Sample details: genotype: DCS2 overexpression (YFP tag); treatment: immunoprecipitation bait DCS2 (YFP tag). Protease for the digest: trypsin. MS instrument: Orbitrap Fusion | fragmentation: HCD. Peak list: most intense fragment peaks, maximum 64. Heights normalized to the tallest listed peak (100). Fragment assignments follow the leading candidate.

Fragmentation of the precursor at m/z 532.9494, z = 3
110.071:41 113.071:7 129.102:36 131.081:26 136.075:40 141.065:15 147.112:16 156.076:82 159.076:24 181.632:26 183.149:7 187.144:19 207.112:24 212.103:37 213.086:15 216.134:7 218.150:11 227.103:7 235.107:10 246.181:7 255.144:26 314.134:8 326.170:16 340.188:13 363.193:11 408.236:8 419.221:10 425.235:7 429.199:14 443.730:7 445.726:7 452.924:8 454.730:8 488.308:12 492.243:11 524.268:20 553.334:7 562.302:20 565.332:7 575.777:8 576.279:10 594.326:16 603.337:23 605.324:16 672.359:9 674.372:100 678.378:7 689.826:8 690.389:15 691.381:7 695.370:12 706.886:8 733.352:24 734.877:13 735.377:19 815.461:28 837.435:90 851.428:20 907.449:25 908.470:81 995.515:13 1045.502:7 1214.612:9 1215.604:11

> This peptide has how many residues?
The peptide is 14 residues long.

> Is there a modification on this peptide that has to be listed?
The answer is no.

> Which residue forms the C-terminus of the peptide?
H (histidine).

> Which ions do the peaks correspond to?
y1 156.076 | imm(H) 110.071 | y2 255.144 | y8 907.449 | y13(2+) 13C 735.377 | y5 594.326 | b6 690.389 | y13(2+) 734.877 | y6 695.370 | b5 553.334

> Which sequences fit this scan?
KPVEVHPDTPLEVH (confidence 0.99)

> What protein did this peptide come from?
Protein arginine N-methyltransferase 1.5 (PMRT15, Q8GWT4), residues 593 to 606 (other genes whose proteins hold it: 3).

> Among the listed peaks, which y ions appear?
y1, y2, y5, y6, y8 and y13.

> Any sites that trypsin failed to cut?
Zero missed sites.